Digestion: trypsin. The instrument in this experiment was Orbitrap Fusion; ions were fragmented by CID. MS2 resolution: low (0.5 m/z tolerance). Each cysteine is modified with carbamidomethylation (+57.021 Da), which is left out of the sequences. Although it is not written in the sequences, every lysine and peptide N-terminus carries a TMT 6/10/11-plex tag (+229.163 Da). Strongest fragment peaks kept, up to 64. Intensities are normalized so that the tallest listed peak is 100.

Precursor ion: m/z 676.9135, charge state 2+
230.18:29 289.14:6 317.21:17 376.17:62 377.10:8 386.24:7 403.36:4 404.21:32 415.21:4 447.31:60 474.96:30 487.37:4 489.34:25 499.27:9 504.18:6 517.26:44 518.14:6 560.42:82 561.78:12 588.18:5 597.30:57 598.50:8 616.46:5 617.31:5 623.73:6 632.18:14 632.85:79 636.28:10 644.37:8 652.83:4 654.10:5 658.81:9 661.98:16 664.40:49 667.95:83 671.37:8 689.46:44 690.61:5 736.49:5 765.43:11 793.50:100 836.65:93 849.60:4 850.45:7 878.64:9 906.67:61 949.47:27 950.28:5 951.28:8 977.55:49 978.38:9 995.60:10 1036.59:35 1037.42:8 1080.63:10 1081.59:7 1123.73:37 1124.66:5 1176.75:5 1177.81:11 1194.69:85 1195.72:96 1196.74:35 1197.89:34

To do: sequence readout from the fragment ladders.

Given a precursor m/z of 676.9135 and a charge of 2+, the neutral mass equals 1351.812 Da.

The y series goes from the C-terminus, and its starting value is water plus a proton (19.018):
y2 447.31: +428.29 = a gap, perhaps A + K(+229.16)
y3 560.42: +113.11 = L/I
y4 689.46: +129.04 = E
y5 836.65: +147.19 = F
y7 1036.59: +199.94 = a gap, perhaps A + E, or L/I + S, or T + V
Between the last y ion and the whole peptide (MH+): 316.23 = S with the terminal +229.16

b series, N-terminal end first, starting from the mass of a proton (1.007):
b1 317.21: +316.20 = S with the terminal +229.16
b2 404.21: +87.00 = S
b3 517.26: +113.05 = L/I
b4 664.40: +147.14 = F
b5 793.50: +129.10 = E
b7 977.55: +184.05 = a gap, perhaps A + L/I, or P + S
The gap from the last b ion to the whole peptide (MH+, less water) is 357.26, which corresponds to K(+229.16)

Across the two ladders, b 977.55 to the complement of y 447.31: 71.03 = A

Answer: the peptide is SSLFELAK, with calculated mass 1351.812 Da. The steps do not tell L from I, so the letters chosen there are not shown by the ladders.

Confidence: very strong, 99%
Assignments:
- b5, 793.50
- y5, 836.65
- precursor-H2O++, 667.95
- y3, 560.42
- a2 or y1, 376.17
- y2, 447.31
- b4, 664.40
- b7, 977.55
- y4, 689.46
- b3, 517.26
- y7, 1036.59
- b2, 404.21
- y6 or a7, 949.47
- a3, 489.34
- b1, 317.21
- a5, 765.43
- b7 isotope, 978.38
- b3-H2O, 499.27
- y4-H2O, 671.37
- y7 isotope, 1037.42
- b2-H2O, 386.24
- b3 isotope, 518.14
- a1, 289.14
- y4 isotope, 690.61